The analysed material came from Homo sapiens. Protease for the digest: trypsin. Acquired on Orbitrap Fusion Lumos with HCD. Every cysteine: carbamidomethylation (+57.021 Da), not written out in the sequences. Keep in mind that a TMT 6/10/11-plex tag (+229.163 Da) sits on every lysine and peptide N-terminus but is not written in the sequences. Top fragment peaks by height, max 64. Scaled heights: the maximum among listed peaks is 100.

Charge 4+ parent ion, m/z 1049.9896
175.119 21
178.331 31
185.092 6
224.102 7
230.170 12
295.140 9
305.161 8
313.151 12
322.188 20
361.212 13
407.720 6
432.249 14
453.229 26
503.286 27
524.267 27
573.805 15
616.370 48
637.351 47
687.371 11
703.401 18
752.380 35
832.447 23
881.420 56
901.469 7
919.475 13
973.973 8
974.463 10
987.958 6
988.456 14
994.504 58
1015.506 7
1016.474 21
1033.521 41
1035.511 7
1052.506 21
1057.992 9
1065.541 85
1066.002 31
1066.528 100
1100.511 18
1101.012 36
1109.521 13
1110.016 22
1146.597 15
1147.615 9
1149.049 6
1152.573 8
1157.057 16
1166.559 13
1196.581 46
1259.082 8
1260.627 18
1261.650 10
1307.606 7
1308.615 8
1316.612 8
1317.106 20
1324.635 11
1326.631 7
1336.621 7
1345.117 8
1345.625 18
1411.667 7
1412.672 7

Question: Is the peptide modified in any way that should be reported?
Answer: None to report.

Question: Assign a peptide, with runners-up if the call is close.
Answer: MAAISESNINLCGSHCGVSIGEDGPSQMALEDLAMFR
Conf.: confident, 99%
Next best: n/a

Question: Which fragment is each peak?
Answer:
y1	175.119
PS internal	185.092
cleaved tag	230.170
PSQ-H2O internal	295.140
y2-NH3	305.161
PSQ internal	313.151
y2	322.188
b1	361.212
b2	432.249
y3	453.229
b3	503.286
y4	524.267
b4	616.370
y5	637.351
b5	703.401
y6	752.380
b6	832.447
y7	881.420
b7-H2O	901.469
b7	919.475
b16^2	987.958
b16^2+i	988.456
y8	994.504
b8-H2O	1015.506
b17^2	1016.474
b8	1033.521
y9	1065.541
b18^2	1066.002
b19-H2O^2	1100.511
b19-NH3^2	1101.012
b19^2	1109.521
b19^2+i	1110.016
b9	1146.597
b20-H2O^2	1157.057
y10	1196.581
b22^2	1259.082
y11-NH3	1307.606
y11-NH3+i	1308.615
b23^2	1316.612
b23^2+i	1317.106
y11	1324.635
b24^2	1345.117
b24^2+i	1345.625
y12	1411.667
y12+i	1412.672

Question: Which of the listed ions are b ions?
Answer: b1, b2, b3, b4, b5, b6, b7, b8, b9, b16, b17, b18, b19, b22, b23 and b24.

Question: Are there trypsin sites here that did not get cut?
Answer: No missed cleavages.

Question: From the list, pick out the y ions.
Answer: y1, y2, y3, y4, y5, y6, y7, y8, y9, y10, y11 and y12.

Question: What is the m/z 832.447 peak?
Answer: The identity of the m/z 832.447 peak is b6: the first 6 residues (MAAISE), charge 1+.